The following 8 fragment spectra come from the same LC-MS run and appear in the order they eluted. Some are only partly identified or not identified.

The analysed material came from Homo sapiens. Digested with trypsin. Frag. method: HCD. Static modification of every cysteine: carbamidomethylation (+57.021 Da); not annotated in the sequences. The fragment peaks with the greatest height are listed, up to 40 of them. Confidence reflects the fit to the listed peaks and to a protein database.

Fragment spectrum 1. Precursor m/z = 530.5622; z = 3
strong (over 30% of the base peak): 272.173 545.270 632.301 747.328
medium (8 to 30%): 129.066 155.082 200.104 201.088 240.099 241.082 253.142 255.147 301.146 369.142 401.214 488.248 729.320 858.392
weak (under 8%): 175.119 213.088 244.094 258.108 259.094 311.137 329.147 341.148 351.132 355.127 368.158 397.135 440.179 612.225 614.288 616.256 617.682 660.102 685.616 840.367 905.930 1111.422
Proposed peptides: {"GAAEEEQQDSGSEPR": "99%"}
Chemical formula: C61H96N20O30
Species: Homo sapiens
Annotated peaks:
| m/z | ion |
|---|---|
| 175.119 | y1 +R |
| 272.173 | y2 +P |
| 401.214 | y3 +E |
| 488.248 | y4 +S |
| 545.270 | y5 +G |
| 632.301 | y6 +S |
| 747.328 | y7 +D |
| 129.066 | b2 +GA |
| 200.104 | b3 +A |
| 329.147 | b4 +E |
| 255.147 | y2-NH3 |
| 614.288 | y6-H2O |
| 729.320 | y7-H2O |
| 311.137 | b4-H2O |
| 440.179 | b5-H2O |
| 201.088 | int(AE) |
| 240.099 | int(EQ-H2O) |
| 241.082 | int(EE-H2O) |
| 244.094 | int(QD) |
| 258.108 | int(EQ) |
| 259.094 | int(EE) |

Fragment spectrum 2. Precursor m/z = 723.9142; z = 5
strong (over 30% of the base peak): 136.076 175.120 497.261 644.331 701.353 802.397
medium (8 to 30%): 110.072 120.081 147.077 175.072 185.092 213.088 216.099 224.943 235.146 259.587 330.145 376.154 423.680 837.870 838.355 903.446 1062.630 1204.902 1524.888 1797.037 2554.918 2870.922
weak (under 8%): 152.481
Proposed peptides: {"SSQSNYGQHGSGSSQSSGYGQHGSSSGQTTGFGQHR picked at isotope +1": "60%"}
Annotated peaks:
| m/z | ion |
|---|---|
| 175.120 | y1 +R |
| 497.261 | y4 +GQH |
| 644.331 | y5 +F |
| 701.353 | y6 +G |
| 802.397 | y7 +T |
| 903.446 | y8 +T |
| 175.072 | b2 +SS |
| 147.077 | a2 |
| 216.099 | int(SQ) |
| 330.145 | int(QSN) |
| 110.072 | Imm-H |
| 120.081 | Imm-F |
| 136.076 | Imm-Y |

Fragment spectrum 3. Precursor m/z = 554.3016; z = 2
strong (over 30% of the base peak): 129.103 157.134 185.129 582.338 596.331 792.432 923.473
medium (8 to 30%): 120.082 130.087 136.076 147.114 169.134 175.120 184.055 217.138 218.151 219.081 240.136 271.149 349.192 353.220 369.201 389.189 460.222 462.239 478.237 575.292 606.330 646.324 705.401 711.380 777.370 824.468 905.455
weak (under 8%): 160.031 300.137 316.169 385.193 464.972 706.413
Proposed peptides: {"ALMSVKEMAK": "99%"}
Chemical formula: C47H86N12O14S2
Species: Homo sapiens
Annotated peaks:
| m/z | ion |
|---|---|
| 147.114 | y1 +K |
| 218.151 | y2 +A |
| 349.192 | y3 +M |
| 478.237 | y4 +E |
| 606.330 | y5 +K |
| 705.401 | y6 +V |
| 792.432 | y7 +S |
| 923.473 | y8 +M |
| 462.239 | y8++ |
| 185.129 | b2 +AL |
| 316.169 | b3 +M |
| 129.103 | y1-H2O |
| 130.087 | y1-NH3 |
| 460.222 | y4-H2O |
| 905.455 | y8-H2O |
| 385.193 | b4-H2O |
| 157.134 | a2 |
| 219.081 | int(MS) |
| 389.189 | int(KEM) |

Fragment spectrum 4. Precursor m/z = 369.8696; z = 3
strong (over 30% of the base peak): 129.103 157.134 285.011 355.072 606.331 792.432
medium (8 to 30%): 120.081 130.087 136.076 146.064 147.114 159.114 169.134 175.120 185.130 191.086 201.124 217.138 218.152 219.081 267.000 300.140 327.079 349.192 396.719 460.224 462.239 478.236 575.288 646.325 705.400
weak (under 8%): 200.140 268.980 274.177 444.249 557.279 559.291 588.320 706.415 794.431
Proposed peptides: {"ALMSVKEMAK": "99%"}
Chemical formula: C47H86N12O14S2
Species: Homo sapiens
Annotated peaks:
| m/z | ion |
|---|---|
| 147.114 | y1 +K |
| 218.152 | y2 +A |
| 349.192 | y3 +M |
| 478.236 | y4 +E |
| 606.331 | y5 +K |
| 705.400 | y6 +V |
| 792.432 | y7 +S |
| 396.719 | y7++ |
| 462.239 | y8++ +M |
| 185.130 | b2 +AL |
| 129.103 | y1-H2O |
| 130.087 | y1-NH3 |
| 200.140 | y2-H2O |
| 201.124 | y2-NH3 |
| 460.224 | y4-H2O |
| 588.320 | y5-H2O |
| 157.134 | a2 |
| 191.086 | int(MS-CO) |
| 219.081 | int(MS) |
| 444.249 | int(SVKE) |

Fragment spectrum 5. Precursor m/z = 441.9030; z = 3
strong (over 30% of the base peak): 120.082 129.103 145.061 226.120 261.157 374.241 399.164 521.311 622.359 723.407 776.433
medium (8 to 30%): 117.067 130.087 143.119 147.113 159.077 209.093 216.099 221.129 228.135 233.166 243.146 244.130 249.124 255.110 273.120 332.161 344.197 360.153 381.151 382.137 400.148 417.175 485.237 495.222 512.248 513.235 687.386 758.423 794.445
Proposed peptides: {"SGNTGIATTFINK": "99%"}
Chemical formula: C57H94N16O20
Species: Homo sapiens
Annotated peaks:
| m/z | ion |
|---|---|
| 147.113 | y1 +K |
| 261.157 | y2 +N |
| 374.241 | y3 +I |
| 521.311 | y4 +F |
| 622.359 | y5 +T |
| 723.407 | y6 +T |
| 794.445 | y7 +A |
| 145.061 | b2 +SG |
| 360.153 | b4 +NT |
| 417.175 | b5 +G |
| 129.103 | y1-H2O |
| 130.087 | y1-NH3 |
| 243.146 | y2-H2O |
| 244.130 | y2-NH3 |
| 776.433 | y7-H2O |
| 399.164 | b5-H2O |
| 400.148 | b5-NH3 |
| 512.248 | b6-H2O |
| 513.235 | b6-NH3 |
| 117.067 | a2 |
| 159.077 | int(TG) |
| 216.099 | int(NT) |
| 221.129 | int(TF-CO) |
| 228.135 | int(IN) |
| 249.124 | int(TF) |
| 255.110 | int(GNT-H2O) |
| 273.120 | int(GNT) |
| 120.082 | Imm-F |

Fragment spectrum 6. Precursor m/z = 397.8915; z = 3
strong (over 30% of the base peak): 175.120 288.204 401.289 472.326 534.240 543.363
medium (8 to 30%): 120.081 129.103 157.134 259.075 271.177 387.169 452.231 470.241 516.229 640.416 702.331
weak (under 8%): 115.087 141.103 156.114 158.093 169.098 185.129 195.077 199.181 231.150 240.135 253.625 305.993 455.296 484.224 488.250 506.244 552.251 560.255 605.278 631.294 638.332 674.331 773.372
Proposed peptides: {"EM[Oxidation]KFPAAILR": "99%"}
Chemical formula: C54H90N14O14S
Species: Homo sapiens
Annotated peaks:
| m/z | ion |
|---|---|
| 175.120 | y1 +R |
| 288.204 | y2 +L |
| 401.289 | y3 +I |
| 472.326 | y4 +A |
| 543.363 | y5 +A |
| 640.416 | y6 +P |
| 552.251 | b4 |
| 158.093 | y1-NH3 |
| 271.177 | y2-NH3 |
| 455.296 | y4-NH3 |
| 259.075 | b2-H2O |
| 387.169 | b3-H2O |
| 488.250 | b4-CH4SO |
| 534.240 | b4-H2O |
| 631.294 | b5-H2O |
| 702.331 | b6-H2O |
| 773.372 | b7-H2O |
| 141.103 | int(PA-CO) |
| 157.134 | int(AI-CO) |
| 169.098 | int(PA) |
| 185.129 | int(AI) |
| 240.135 | int(PAA) |
| 120.081 | Imm-F |

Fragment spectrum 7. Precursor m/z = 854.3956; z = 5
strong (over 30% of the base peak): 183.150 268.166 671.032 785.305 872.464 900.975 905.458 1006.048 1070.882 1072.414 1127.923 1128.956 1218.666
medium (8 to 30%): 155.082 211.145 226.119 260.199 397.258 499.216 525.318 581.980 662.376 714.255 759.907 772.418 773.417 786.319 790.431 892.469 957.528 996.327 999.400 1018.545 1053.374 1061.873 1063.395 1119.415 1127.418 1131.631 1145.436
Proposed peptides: {"[Acetyl]-GAAEEEQQDSGSEPRGDEDDIPLGPQSNVSLLDQHQHLK": "90%"}
Chemical formula: C176H275N53O71
Species: Homo sapiens
Annotated peaks:
| m/z | ion |
|---|---|
| 260.199 | y2 +LK |
| 397.258 | y3 +H |
| 525.318 | y4 +Q |
| 662.376 | y5 +H |
| 790.431 | y6 +Q |
| 905.458 | y7 +D |
| 1018.545 | y8 +L |
| 1131.631 | y9 +L |
| 1218.666 | y10 +S |
| 759.907 | y13++ +SNV |
| 872.464 | y15++ +PQ |
| 581.980 | y15+++ |
| 900.975 | y16++ +G |
| 957.528 | y17++ +L |
| 1006.048 | y18++ +P |
| 671.032 | y18+++ |
| 773.417 | y6-NH3 |
| 892.469 | y16-NH3++ |
| 1127.418 | b11-NH3 |
| 155.082 | int(GP) |
| 183.150 | int(IP-CO) |
| 211.145 | int(IP) |
| 226.119 | int(PQ) |
| 268.166 | int(PLG) |

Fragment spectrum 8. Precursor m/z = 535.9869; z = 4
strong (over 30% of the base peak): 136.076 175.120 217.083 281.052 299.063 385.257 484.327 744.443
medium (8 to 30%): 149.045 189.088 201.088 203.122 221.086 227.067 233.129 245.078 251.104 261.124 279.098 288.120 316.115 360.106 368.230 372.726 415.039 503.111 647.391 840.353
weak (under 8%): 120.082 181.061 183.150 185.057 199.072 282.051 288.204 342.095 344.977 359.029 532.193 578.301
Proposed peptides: {"SEAEDEDDEDYVPYVPLR": "99%"}
Chemical formula: C92H133N21O38
Species: Homo sapiens
Annotated peaks:
| m/z | ion |
|---|---|
| 175.120 | y1 +R |
| 288.204 | y2 +L |
| 385.257 | y3 +P |
| 484.327 | y4 +V |
| 647.391 | y5 +Y |
| 744.443 | y6 +P |
| 372.726 | y6++ |
| 217.083 | b2 +SE |
| 288.120 | b3 +A |
| 532.193 | b5 +ED |
| 368.230 | y3-NH3 |
| 199.072 | b2-H2O |
| 189.088 | a2 |
| 201.088 | int(EA) |
| 227.067 | int(ED-H2O) |
| 233.129 | int(PY-CO) |
| 245.078 | int(ED) |
| 251.104 | int(DY-CO) |
| 261.124 | int(PY) |
| 279.098 | int(DY) |
| 316.115 | int(AED) |
| 342.095 | int(DED-H2O) |
| 360.106 | int(DED) |
| 136.076 | Imm-Y |